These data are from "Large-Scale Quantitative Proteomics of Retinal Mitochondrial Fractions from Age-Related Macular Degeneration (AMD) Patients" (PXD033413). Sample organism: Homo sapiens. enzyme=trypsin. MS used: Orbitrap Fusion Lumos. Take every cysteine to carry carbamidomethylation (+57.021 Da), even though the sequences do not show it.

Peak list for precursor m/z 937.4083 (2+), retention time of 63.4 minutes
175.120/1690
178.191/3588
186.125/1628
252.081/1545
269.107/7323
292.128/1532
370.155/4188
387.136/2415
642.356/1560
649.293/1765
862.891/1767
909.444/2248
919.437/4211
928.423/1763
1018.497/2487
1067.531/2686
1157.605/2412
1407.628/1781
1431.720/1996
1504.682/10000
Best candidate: MHTPQCEDIIQWCR
Assignment confidence: probable
Modifications: only the fixed ones
Elemental formula: C78H120N24O24S3
Theoretical neutral mass: 1872.8069 Da
Precursor mass error: -2.6 ppm
Bonds covered: 5 of 13
Taxon: Homo sapiens
Neutral mass: 1872.802 Da
Residues the ladder does not order: M1-H2, Q5-I10, Q11-C13
Explained peaks:
175.120/1690 (y1+)
178.191/3588 (?)
186.125/1628 (?)
252.081/1545 (?)
269.107/7323 (b2+)
292.128/1532 (?)
370.155/4188 (b3+)
387.136/2415 (?)
642.356/1560 (?)
649.293/1765 (y4+)
862.891/1767 (y13-H2O++)
909.444/2248 (?)
919.437/4211 (?)
928.423/1763 (precursor-H2O++)
1018.497/2487 (?)
1067.531/2686 (?)
1157.605/2412 (?)
1407.628/1781 (y10+)
1431.720/1996 (?)
1504.682/10000 (y11+)